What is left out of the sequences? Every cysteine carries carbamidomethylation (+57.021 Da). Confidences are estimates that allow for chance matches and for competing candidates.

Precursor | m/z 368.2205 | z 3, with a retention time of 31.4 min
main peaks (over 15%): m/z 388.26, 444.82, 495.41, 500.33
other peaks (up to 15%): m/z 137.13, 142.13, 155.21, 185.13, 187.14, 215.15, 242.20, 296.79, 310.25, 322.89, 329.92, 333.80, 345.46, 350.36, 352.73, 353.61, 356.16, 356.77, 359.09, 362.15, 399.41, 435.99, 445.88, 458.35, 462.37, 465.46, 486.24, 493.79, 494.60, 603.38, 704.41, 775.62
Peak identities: y7 = 704.41 | y7^2+ = 352.73 | y8 = 775.62 | y9^2+ = 444.82 | y10^2+ = 495.41 | b2 = 215.15 | b3-H2O = 310.25 | a2 = 187.14 | y8^2+ or y3-NH3 = 388.26
Candidate: ITIAGGQGHLK(+8.01)
How sure: 99%
Alternative assignments: -
Precursor error: +1.0 ppm | Protein: Aminotransferase, class V (NWMN_1616, A0A0H3K8Z8) | Location: 324-334 | Organism: Staphylococcus aureus | Residues the ladder does not order: G5-K11

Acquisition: Source species: Staphylococcus aureus subsp. aureus str. Newman. Proteolytic enzyme: trypsin. Fragmentation type: CID. Low-resolution MS/MS; allow 0.5 m/z on fragment masses.